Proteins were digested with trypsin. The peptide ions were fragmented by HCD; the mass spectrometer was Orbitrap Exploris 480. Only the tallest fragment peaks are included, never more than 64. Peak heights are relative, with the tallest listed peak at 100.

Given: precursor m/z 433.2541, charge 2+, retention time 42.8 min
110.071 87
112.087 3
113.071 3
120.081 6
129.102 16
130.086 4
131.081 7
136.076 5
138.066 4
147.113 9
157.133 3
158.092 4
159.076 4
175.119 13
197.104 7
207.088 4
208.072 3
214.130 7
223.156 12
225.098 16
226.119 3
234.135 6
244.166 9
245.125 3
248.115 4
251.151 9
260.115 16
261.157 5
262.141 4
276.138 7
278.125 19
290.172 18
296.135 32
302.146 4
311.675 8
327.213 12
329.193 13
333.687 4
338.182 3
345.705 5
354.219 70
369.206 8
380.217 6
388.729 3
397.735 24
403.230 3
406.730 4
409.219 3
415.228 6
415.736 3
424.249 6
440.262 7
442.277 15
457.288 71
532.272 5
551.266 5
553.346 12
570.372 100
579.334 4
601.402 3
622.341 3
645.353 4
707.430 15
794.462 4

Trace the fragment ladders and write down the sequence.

A neutral mass of 864.494 Da follows from the precursor at m/z 433.2541 with charge 2+.

y ladder as read from the C-terminus, with water plus a proton (19.018) as the base:
y1 147.113: +128.095 = K
y2 244.166: +97.053 = P
y4 457.288: +213.122 = a gap that could be G + R, or N + V
y5 570.372: +113.084 = L/I
y6 707.430: +137.058 = H
y7 794.462: +87.032 = S
Taking the last y ion from MH+ leaves 71.04 = A

Stepping through the b ions from the N-terminus, beginning from a proton (1.007):
b2 159.076: +158.069 = a gap that could be A + S, or G + T
b3 296.135: +137.059 = H
b4 409.219: +113.084 = L/I
b6 622.341: +213.122 = a gap that could be G + R, or N + V
From the last b ion up to MH+ less water: 225.15 = a gap that could be K + P

Putting the steps together: ASHL[gap 213.122]PK. This is not a full sequence. L is written for L/I.

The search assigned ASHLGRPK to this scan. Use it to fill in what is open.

Gap 213.122 -> GR (213.123)
Total: 864.493 Da calculated, 864.494 Da from the precursor.

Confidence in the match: high
Peak identities: 110.071 (Imm-H) | 112.087 (Imm-R-NH3) | 129.102 (y1-H2O) | 130.086 (y1-NH3) | 131.081 (a2) | 147.113 (y1) | 159.076 (b2) | 197.104 (internal-SH-CO) | 207.088 (internal-SH-H2O) | 214.130 (internal-GR) | 223.156 (internal-HL-CO) | 225.098 (internal-SH) | 244.166 (y2) | 251.151 (internal-HL) | 278.125 (b3-H2O) | 296.135 (b3) | 311.675 (b6(2+)) | 327.213 (internal-LGR) | 338.182 (internal-SHL) | 345.705 (y6-NH3(2+)) | 354.219 (y6(2+)) | 388.729 (y7-H2O(2+)) | 397.735 (y7(2+)) | 409.219 (b4) | 424.249 (prec-H2O(2+)) | 440.262 (y4-NH3) | 457.288 (y4) | 553.346 (y5-NH3) | 570.372 (y5) | 622.341 (b6) | 707.430 (y6) | 794.462 (y7)